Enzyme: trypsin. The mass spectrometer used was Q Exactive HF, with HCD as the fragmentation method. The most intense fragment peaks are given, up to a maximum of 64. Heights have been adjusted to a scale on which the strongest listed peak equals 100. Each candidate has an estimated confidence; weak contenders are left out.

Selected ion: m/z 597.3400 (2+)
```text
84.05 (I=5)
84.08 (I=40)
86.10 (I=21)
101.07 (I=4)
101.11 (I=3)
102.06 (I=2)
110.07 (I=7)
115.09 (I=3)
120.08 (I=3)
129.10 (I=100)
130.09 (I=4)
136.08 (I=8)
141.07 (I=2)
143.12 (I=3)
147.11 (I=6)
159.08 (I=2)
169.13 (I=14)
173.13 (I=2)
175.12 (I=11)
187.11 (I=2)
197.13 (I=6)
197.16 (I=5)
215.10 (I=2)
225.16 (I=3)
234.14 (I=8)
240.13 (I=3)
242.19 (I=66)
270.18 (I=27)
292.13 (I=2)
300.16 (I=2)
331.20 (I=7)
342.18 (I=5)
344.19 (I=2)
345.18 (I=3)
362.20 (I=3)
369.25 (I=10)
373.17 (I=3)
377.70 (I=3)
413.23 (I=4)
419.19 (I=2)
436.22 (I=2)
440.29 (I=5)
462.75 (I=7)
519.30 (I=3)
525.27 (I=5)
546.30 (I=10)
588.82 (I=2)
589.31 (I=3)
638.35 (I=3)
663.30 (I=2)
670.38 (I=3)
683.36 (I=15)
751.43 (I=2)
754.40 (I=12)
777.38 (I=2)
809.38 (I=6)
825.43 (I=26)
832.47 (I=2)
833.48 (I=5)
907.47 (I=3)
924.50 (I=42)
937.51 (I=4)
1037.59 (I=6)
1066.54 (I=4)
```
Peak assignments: y1 at 175.12, y5 at 546.30, y6 at 683.36, y6(2+) at 342.18, y7 at 754.40, y7(2+) at 377.70, y8 at 825.43, y9 at 924.50, y9(2+) at 462.75, y10 at 1037.59, y10(2+) at 519.30, b2 at 270.18, b3 at 369.25, b4 at 440.29, y9-NH3 at 907.47, a1 at 129.10, a2 at 242.19, precursor-NH3(2+) at 588.82, imm L/I at 86.10, imm H at 110.07
Possible sequences:
#1 [Carbamidomethyl]-VIVAAHGNSLR	fair
Precursor neutral mass: 1192.665 Da